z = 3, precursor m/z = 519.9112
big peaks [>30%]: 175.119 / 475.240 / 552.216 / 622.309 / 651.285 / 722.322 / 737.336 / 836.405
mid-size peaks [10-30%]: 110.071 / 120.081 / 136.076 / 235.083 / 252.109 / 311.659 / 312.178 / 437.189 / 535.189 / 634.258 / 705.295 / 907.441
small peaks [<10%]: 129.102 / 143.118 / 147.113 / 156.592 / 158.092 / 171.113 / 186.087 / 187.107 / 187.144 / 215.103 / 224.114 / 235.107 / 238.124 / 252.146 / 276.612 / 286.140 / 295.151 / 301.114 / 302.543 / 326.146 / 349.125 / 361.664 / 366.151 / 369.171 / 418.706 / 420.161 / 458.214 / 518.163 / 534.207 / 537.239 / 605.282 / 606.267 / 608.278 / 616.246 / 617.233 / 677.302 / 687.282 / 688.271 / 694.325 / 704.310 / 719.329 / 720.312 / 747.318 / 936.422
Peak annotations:
175.119,y1 +R
312.178,y2 +H
156.592,y2(2+)
475.240,y3 +Y
238.124,y3(2+)
622.309,y4 +F
311.659,y4(2+)
737.336,y5 +D
369.171,y5(2+)
836.405,y6 +V
418.706,y6(2+)
907.441,y7 +A
252.109,b2 +NH
366.151,b3 +N
437.189,b4 +A
552.216,b5 +D
276.612,b5(2+)
651.285,b6 +V
326.146,b6(2+)
722.322,b7 +A
361.664,b7(2+)
936.422,b9 +VD
158.092,y1-NH3
295.151,y2-NH3
458.214,y3-NH3
605.282,y4-NH3
719.329,y5-H2O
720.312,y5-NH3
235.083,b2-NH3
349.125,b3-NH3
420.161,b4-NH3
534.207,b5-H2O
535.189,b5-NH3
634.258,b6-NH3
704.310,b7-H2O
705.295,b7-NH3
224.114,a2
694.325,a7
143.118,internal-VA-CO
171.113,internal-VA
186.087,internal-NA
187.107,internal-DV-CO
215.103,internal-DV
286.140,internal-ADV
301.114,internal-NAD
110.071,immonium H
120.081,immonium F
136.076,immonium Y
Likeliest peptide: NHNADVAVDFYHR
P(correct): 99%
Modified residues: none
Chemical formula: C68H96N22O21
Mass error: -0.2 ppm
Intensity explained: 93%
Observed mass: 1556.712 Da

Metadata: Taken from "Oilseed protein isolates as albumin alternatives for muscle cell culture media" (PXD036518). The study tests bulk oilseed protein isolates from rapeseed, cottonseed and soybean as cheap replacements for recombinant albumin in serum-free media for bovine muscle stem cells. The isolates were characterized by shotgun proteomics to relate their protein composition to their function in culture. Sample conditions: organism: Brassica napus; material: rapeseed protein isolate; extract: alkaline extraction, acid precipitation, soluble at pH 7.2, ultrafiltration 3 kDa. Digestion enzyme: trypsin. Mass spectrometer Orbitrap Exploris 480, fragmentation HCD.